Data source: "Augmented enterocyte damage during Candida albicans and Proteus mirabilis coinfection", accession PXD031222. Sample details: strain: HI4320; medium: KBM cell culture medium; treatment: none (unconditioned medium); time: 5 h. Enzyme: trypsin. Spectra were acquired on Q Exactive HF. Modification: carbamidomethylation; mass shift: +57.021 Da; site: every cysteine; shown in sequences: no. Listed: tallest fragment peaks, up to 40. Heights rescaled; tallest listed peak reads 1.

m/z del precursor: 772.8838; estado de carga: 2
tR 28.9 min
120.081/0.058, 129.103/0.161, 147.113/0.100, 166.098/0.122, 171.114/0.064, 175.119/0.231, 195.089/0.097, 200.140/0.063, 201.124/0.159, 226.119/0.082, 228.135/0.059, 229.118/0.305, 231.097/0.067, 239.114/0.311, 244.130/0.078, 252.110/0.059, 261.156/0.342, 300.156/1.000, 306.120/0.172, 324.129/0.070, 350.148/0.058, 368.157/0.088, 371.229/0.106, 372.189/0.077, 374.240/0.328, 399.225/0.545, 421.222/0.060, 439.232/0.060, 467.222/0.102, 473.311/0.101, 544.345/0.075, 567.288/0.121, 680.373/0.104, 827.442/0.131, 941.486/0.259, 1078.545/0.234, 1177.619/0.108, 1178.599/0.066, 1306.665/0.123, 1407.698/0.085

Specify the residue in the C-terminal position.
R, that is, arginine.

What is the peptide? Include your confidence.
HTEVHNFIYQTR - 99%

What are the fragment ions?
y1+ +R (175.119), y4+ +YQT (567.288), y5+ +I (680.373), y6+ +F (827.442), y7+ +N (941.486), y8+ +H (1078.545), y9+ +V (1177.619), y10+ +E (1306.665), y11+ +T (1407.698), b2+ +HT (239.114), b3+ +E (368.157), b4+ +V (467.222), b3-H2O+ (350.148), a4+ (439.232), immonium F (120.081)

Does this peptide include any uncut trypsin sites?
None were missed.

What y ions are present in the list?
y1, y4, y5, y6, y7, y8, y9, y10 and y11.